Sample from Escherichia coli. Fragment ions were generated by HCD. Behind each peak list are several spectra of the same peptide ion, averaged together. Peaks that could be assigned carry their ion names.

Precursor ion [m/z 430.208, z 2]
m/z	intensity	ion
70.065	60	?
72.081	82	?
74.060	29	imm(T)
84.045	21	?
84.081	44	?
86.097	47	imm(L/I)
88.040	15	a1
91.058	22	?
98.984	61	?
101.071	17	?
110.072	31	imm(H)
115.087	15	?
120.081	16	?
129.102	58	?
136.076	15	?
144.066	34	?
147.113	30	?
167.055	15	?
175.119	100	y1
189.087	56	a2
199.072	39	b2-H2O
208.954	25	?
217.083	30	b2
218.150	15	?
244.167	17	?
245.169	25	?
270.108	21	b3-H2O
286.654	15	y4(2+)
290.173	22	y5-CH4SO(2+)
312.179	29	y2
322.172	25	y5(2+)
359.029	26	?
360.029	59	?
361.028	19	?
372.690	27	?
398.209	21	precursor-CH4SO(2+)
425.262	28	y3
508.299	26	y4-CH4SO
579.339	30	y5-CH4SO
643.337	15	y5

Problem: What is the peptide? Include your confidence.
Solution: DTAM[Oxidation]LHR
Match probability: 99%

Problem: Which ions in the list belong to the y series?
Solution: y1, y2, y3, y4 and y5.

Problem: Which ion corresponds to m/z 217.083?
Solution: What appears at m/z 217.083 is b2, namely the first 2 residues (DT), charge 1+.

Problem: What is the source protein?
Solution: Uncharacterized tRNA/rRNA methyltransferase LasT (lasT, P37005), residues 211 to 217.